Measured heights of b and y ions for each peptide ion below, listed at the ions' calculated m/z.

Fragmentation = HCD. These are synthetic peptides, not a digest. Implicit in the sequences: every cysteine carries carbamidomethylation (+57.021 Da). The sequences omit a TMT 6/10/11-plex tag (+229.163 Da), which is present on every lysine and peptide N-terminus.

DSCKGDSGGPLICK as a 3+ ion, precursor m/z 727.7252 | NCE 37
345.197:30 <b1>
376.276:47 <y1>
430.267:3 <y5^2>
432.229:8 <b2>
475.263:7 <b4^2>
503.773:2 <b5^2>
536.306:74 <y2>
561.287:100 <b6^2>
592.260:7 <b3>
604.803:8 <b7^2>
633.313:11 <b8^2>
649.390:38 <y3>
661.824:46 <b9^2>
710.351:28 <b10^2>
762.474:9 <y4>
766.893:40 <b11^2>
823.435:10 <b12^2>
859.527:20 <y5>
875.473:4 <y12^2>
903.450:6 <b13^2>
916.549:9 <y6>
918.989:13 <y13^2>
973.570:10 <y7>
1060.602:35 <y8>
1121.566:13 <b6>
1232.651:8 <y10>
1265.620:3 <b8>
1322.641:11 <b9>
1532.778:4 <b11>
1645.862:4 <b12>

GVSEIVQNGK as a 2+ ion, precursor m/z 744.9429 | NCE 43
287.192:50 <b1>
376.276:18 <y1>
386.260:34 <b2>
433.297:30 <y2>
473.292:27 <b3>
547.340:27 <y3>
602.335:100 <b4>
675.399:22 <y4>
715.419:43 <b5>
774.467:17 <y5>
814.487:20 <b6>
887.551:6 <y6>
942.546:8 <b7>
1016.594:1 <y7>
1056.589:2 <b8>
1103.626:5 <y8>

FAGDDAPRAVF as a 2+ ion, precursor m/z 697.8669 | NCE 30
377.239:46 <b1>
448.276:15 <b2>
530.275:31 <b8^2>
565.793:15 <b9^2>
589.346:15 <y5>
615.327:31 <b10^2>
620.324:46 <b4>
660.383:100 <y6>
735.351:77 <b5>
775.410:23 <y7>
806.388:23 <b6>
1018.495:8 <y10>

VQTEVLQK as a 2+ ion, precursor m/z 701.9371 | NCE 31
329.239:94 <b1>
376.276:62 <y1>
457.297:57 <b2>
504.334:56 <y2>
558.345:24 <b3>
617.418:50 <y3>
687.387:51 <b4>
716.487:51 <y4>
786.456:44 <b5>
845.529:25 <y5>
899.540:54 <b6>
946.577:52 <y6>
1027.599:33 <b7>
1074.636:100 <y7>

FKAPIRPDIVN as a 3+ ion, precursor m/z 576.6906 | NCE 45
133.061:50 <y1>
232.129:8 <y2>
367.752:35 <b2^2>
377.239:28 <b1>
403.270:100 <b3^2>
451.797:10 <b4^2>
508.339:45 <b5^2>
586.389:5 <b6^2>
676.417:5 <y10^2>
692.429:70 <b8^2>
734.497:8 <b2>
748.971:5 <b9^2>
805.534:8 <b3>
923.531:5 <y8>
994.568:5 <y9>

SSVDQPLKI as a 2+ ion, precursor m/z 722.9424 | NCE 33
317.202:17 <b1>
404.234:14 <b2>
489.360:19 <y2>
503.303:14 <b3>
521.329:2 <y7^2>
602.444:3 <y3>
618.330:100 <b4>
657.395:59 <b8^2>
699.497:45 <y4>
746.388:36 <b5>
827.555:36 <y5>
843.441:2 <b6>
942.582:9 <y6>
956.525:5 <b7>
1041.651:3 <y7>
1128.683:5 <y8>

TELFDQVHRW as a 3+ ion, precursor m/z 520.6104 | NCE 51
205.097:1 <y1>
249.632:3 <y3^2>
331.218:28 <b1>
361.198:10 <y2>
460.260:100 <b2>
498.257:11 <y3>
573.345:25 <b3>
597.326:6 <y4>
720.413:3 <b4>
725.384:3 <y5>
835.440:7 <b5>
840.411:1 <y6>

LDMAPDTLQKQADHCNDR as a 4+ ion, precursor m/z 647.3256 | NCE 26
175.119:25 <y1>
351.143:25 <y5^2>
572.288:75 <y12^3>
589.322:50 <b3>
642.981:100 <y14^3>
660.359:100 <b4>
686.833:25 <y9^2>
750.862:50 <y10^2>
804.728:50 <b17^3>
872.439:25 <b6>

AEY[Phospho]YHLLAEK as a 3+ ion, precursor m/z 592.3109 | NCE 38
301.207:3 <b1>
376.276:59 <y1>
430.250:7 <b2>
470.295:2 <y6^2>
487.205:100 <b5^2>
505.318:27 <y2>
543.747:19 <b6^2>
576.355:58 <y3>
600.289:5 <b7^2>
635.807:3 <b8^2>
673.280:16 <b3>
689.440:54 <y4>
802.524:19 <y5>
836.343:30 <b4>
973.402:7 <b5>

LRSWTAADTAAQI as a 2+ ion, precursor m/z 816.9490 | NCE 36
132.102:2 <y1>
260.160:7 <y2>
331.198:3 <y3>
343.254:8 <b1>
472.779:4 <b6^2>
499.355:3 <b2>
508.298:6 <b7^2>
565.811:100 <b8^2>
586.387:2 <b3>
616.335:58 <b9^2>
651.854:73 <b10^2>
687.372:48 <b11^2>
751.402:26 <b12^2>
772.467:2 <b4>
873.514:2 <b5>
944.552:4 <b6>
1015.589:5 <b7>
1130.616:18 <b8>
1231.663:5 <b9>
1302.700:7 <b10>
1373.737:10 <b11>

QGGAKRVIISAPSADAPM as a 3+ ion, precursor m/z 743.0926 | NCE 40
150.058:3 <y1>
247.111:100 <y2>
318.148:4 <y3>
358.229:6 <b1>
528.838:4 <b6^2>
578.372:5 <b7^2>
634.914:12 <b8^2>
691.456:7 <b9^2>
734.972:18 <b10^2>
770.490:15 <b11^2>
819.017:2 <b12^2>
862.533:8 <b13^2>
878.503:2 <y15^2>
898.051:2 <b14^2>
955.565:40 <b15^2>

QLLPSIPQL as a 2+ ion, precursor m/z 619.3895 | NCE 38
132.102:1 <y1>
260.160:15 <y2>
357.213:78 <y3>
358.229:28 <b1>
471.313:49 <b2>
584.397:100 <b3>
681.450:4 <b4>
768.482:58 <b5>
881.566:22 <b6>

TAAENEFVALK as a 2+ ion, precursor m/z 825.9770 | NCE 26
331.218:41 <b1>
376.276:100 <y1>
402.255:41 <b2>
473.292:43 <b3>
489.360:51 <y2>
560.397:87 <y3>
602.335:51 <b4>
659.465:33 <y4>
716.378:27 <b5>
806.534:55 <y5>
845.420:59 <b6>
935.576:18 <y6>
992.489:50 <b7>
1049.619:45 <y7>
1091.557:71 <b8>
1162.594:60 <b9>
1178.662:32 <y8>
1249.699:37 <y9>
1275.678:57 <b10>
1320.736:37 <y10>